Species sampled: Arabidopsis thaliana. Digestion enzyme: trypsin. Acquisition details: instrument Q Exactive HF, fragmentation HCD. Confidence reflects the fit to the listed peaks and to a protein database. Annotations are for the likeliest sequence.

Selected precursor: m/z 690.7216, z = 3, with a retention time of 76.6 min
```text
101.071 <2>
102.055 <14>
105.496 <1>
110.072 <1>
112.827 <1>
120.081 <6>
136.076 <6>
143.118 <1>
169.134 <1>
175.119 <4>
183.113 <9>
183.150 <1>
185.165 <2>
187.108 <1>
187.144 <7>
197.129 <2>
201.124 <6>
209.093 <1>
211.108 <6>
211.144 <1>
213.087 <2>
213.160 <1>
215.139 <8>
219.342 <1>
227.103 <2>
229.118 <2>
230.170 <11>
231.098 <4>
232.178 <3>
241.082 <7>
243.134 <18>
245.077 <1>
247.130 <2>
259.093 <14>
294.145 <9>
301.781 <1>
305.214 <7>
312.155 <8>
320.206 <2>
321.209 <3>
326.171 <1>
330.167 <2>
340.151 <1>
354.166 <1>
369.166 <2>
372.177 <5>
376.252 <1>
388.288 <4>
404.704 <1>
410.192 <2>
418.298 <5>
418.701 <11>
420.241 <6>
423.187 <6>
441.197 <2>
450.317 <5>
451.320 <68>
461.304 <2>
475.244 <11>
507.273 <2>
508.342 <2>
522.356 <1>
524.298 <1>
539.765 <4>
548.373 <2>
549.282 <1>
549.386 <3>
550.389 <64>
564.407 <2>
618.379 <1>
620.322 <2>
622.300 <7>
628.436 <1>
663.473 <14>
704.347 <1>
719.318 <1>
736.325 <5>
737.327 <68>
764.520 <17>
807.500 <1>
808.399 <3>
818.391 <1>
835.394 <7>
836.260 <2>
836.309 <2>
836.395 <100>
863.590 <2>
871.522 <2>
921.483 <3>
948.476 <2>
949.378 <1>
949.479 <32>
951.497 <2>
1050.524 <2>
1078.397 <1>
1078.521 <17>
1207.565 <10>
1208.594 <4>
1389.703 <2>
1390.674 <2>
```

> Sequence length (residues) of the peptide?
The peptide has 13 residues.

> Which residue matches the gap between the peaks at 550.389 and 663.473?
A residue mass of 113.084, that of leucine or isoleucine (L/I), matches the observed gap of 113.084.

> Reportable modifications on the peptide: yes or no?
Yes, the peptide is modified: a TMTpro tag on the N-terminus and a TMTpro tag on K13.

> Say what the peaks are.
{"451.320": "y1", "550.389": "y2", "663.473": "y3", "764.520": "y4", "863.590": "y5", "420.241": "b1", "507.273": "b2", "622.300": "b3", "737.327": "b4", "836.395": "b5", "949.479": "b6", "1078.521": "b7", "1207.565": "b8", "719.318": "b4-H2O", "818.391": "b5-H2O", "808.399": "a5", "921.483": "a6", "1050.524": "a7", "183.113": "VT-H2O internal", "185.165": "VL-CO internal", "187.144": "TL-CO internal", "197.129": "TL-H2O internal", "201.124": "VT internal", "211.108": "EV-H2O internal", "213.160": "VL internal", "215.139": "TL internal", "229.118": "EV internal", "231.098": "EE-CO internal", "241.082": "EE-H2O internal", "243.134": "LE internal", "259.093": "EE internal", "312.155": "EVT-H2O internal", "330.167": "EVT internal", "354.166": "LEE-H2O internal", "372.177": "LEE internal", "102.055": "immonium E", "305.214": "intact tag"}

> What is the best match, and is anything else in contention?
(+304.21)-DSDDVLEEVTLVK(+304.21)
Probability: 99%

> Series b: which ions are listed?
b1, b2, b3, b4, b5, b6, b7 and b8.

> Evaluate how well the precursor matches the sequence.
Error +2.0 ppm vs. calculated m/z 690.7202.

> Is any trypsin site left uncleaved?
It has none.

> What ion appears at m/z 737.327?
m/z 737.327 is assigned as b4, that is, the first 4 residues (DSDD), charge 1+.